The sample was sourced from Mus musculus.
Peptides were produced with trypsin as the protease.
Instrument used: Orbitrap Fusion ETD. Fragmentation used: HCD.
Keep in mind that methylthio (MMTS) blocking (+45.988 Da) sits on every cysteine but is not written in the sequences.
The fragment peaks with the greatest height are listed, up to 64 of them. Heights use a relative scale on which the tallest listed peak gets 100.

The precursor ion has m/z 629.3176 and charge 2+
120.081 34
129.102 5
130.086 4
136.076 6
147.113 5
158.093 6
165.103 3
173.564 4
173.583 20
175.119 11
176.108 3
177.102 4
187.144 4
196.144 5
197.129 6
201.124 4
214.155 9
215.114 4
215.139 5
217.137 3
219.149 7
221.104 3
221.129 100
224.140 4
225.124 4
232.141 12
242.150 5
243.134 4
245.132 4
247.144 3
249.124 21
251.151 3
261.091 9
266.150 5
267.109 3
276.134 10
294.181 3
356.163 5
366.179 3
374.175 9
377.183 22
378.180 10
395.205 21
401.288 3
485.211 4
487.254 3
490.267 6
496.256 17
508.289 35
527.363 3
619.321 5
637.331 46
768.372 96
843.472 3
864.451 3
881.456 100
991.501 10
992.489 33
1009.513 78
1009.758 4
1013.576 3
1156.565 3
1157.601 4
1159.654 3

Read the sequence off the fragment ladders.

Taking the precursor at m/z 629.3176 with its charge of 2+, we get a neutral mass of 1256.621 Da.

We read the y series from the C-terminus, starting from water plus a proton (19.018):
y1 175.119: +156.101 = R
y2 232.141: +57.022 = G
y3 395.205: +163.064 = Y
y4 508.289: +113.084 = L/I
y5 637.331: +129.042 = E
y6 768.372: +131.041 = M
y7 881.456: +113.084 = L/I
y8 1009.513: +128.057 = Q
What is left from the last y ion to MH+: 248.11 = a gap (could be F + T, in either order)

The b ladder begins at 1.007 (a proton) and is read from the N-terminus:
b2 249.124: +248.117 = a gap (could be F + T, in either order)
b3 377.183: +128.059 = Q
b4 490.267: +113.084 = L/I

These steps get as far as <gap 248.117>QLMELYGR, leaving the gaps open. Any L could be I.

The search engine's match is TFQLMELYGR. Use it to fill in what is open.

248.117 Da is TF, whose residues add up to 248.116.
Its calculated mass is 1256.622 Da, and the precursor gives 1256.621.

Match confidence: 99%
Explained peaks: imm(F) 120.081, imm(Y) 136.076, y1-NH3 158.093, y1 175.119, int(QL-CO) 214.155, y2-NH3 215.114, int(EL-CO) 215.139, int(LM-CO) 217.137, a2 221.129, int(EL-H2O) 225.124, y2 232.141, int(QL) 242.150, int(EL) 243.134, int(LM) 245.132, b2 249.124, int(ME) 261.091, int(FQ) 276.134, int(LME-H2O) 356.163, int(LME) 374.175, b3 377.183, y3-NH3 378.180, y3 395.205, b4 490.267, y8-H2O++ 496.256, y4 508.289, y5-H2O 619.321, y5 637.331, y6 768.372, y7 881.456, y8-H2O 991.501, y8-NH3 992.489, y8 1009.513